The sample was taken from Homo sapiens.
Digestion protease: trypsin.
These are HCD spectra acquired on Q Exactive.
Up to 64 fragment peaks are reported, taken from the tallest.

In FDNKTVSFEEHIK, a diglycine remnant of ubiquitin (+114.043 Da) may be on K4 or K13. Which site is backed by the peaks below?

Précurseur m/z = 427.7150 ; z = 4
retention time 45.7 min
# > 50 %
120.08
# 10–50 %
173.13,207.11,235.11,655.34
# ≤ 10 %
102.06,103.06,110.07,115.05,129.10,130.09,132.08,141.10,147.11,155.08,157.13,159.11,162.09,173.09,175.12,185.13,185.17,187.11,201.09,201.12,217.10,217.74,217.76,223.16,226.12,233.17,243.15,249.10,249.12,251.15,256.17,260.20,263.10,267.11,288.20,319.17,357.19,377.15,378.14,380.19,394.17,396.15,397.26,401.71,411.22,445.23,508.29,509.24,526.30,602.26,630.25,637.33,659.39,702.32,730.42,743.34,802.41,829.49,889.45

site: K4 | peptide: FDNK[+114.0429]TVSFEEHIK. There is a fit between y1 at 147.11, y5 at 655.34 and y7 at 889.45 and K4, and none between y1 at 147.11, y5 at 655.34 and y7 at 889.45 and K13.

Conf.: 99%
Fragment annotation: 102.06 imm(E); 110.07 imm(H); 120.08 imm(F); 129.10 y1-18; 130.09 y1-17; 147.11 y1; 159.11 int(VS-28); 173.13 int(TV-28); 187.11 int(VS); 201.12 int(TV); 223.16 int(HI-28); 235.11 a2; 249.10 int(EH-18); 251.15 int(HI); 260.20 y2; 263.10 b2; 267.11 int(EH); 319.17 y5-18^2; 357.19 int(NK[+114.0429]); 377.15 b3; 378.14 int(EEH-18); 380.19 int(EHI); 396.15 int(EEH); 397.26 y3; 401.71 y6^2; 445.23 y7^2; 508.29 y4-18; 509.24 int(EEHI); 526.30 y4; 602.26 b4-17; 637.33 y5-18; 655.34 y5; 702.32 b5-18; 802.41 y6; 889.45 y7